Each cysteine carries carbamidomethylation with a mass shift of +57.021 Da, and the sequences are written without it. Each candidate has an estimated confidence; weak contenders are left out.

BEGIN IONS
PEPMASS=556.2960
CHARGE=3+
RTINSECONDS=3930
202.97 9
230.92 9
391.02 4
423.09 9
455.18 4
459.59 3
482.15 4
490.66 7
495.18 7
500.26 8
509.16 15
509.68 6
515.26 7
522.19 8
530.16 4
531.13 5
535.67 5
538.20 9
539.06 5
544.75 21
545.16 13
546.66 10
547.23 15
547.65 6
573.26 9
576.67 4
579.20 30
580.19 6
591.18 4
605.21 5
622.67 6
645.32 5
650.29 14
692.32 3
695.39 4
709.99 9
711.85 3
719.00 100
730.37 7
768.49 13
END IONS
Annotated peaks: 202.97 (a2) | 230.92 (b2) | 423.09 (y3) | 459.59 (b8(2+)) | 500.26 (b9-H2O(2+)) | 509.16 (b9(2+)) | 522.19 (y4) | 544.75 (b10(2+)) | 573.26 (b11(2+)) | 579.20 (y5) | 580.19 (y5 13C) | 622.67 (b12(2+)) | 645.32 (y12(2+)) | 650.29 (y6) | 709.99 (y13-H2O(2+)) | 719.00 (y13(2+)) | 768.49 (y14(2+))
Peptide: MVFDRPATVAGVFTR
Chance of being right: 0.99
Not ruled out: none close
Theoretical neutral mass: 1665.8661 Da | Share of listed intensity explained: 66% | Bond coverage: 8 of 14 | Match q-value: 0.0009 | Neutral mass: 1665.866 Da

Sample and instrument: Sample: Rhizobium cf. leguminosarum. Sample details: material: whole cell lysate; treatment: sulfoquinovose. Protease used: trypsin. Spectra were acquired by CID fragmentation; the instrument was LTQ Orbitrap Elite. MS2 resolution: low (0.5 m/z tolerance).